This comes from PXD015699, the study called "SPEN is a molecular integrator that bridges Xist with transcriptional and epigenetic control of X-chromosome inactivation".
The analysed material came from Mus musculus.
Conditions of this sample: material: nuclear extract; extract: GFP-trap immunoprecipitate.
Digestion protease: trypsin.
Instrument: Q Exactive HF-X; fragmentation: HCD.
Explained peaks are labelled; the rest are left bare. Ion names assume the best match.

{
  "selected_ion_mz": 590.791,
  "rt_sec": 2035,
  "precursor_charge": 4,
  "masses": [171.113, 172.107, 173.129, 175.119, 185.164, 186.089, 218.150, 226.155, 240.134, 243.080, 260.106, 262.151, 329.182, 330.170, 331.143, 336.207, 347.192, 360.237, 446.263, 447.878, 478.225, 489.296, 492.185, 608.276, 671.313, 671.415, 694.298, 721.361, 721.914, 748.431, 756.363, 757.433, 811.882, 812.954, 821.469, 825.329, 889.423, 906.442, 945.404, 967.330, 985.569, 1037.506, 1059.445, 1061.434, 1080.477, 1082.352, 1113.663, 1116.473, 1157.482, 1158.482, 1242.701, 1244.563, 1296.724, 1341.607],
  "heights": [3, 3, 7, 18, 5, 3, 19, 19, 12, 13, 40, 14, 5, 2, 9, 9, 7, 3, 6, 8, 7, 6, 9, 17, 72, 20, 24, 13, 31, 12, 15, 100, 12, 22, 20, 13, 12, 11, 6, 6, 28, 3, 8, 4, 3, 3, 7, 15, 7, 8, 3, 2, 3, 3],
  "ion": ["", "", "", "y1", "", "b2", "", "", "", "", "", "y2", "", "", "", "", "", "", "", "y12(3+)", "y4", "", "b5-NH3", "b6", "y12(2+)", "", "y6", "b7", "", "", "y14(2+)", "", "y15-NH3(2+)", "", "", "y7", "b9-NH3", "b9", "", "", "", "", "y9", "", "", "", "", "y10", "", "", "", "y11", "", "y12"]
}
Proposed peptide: QGHGEVLQGIPKGPHMSESESR (near certain)
Modified residues: none; Elemental formula: C98H158N32O34S; Matched intensity: 38%; Bond coverage: 14 of 21; Source protein: Transcription termination factor 2 (Ttf2, Q5NC05); Measured neutral mass: 2359.135 Da; Residues the ladder does not order: Q1-G2, H3-V6, P14-H15, S17-E18, S19-E20
Apparently also in the isolation window: MQASIEKGGSLPKVEAK, 3+, precursor 591.66. Ions: 218.15 y2, 260.11 b2, 331.14 b3, 347.19 y3, 446.26 y4, 985.57 y10, 1113.66 y11, 1242.70 y12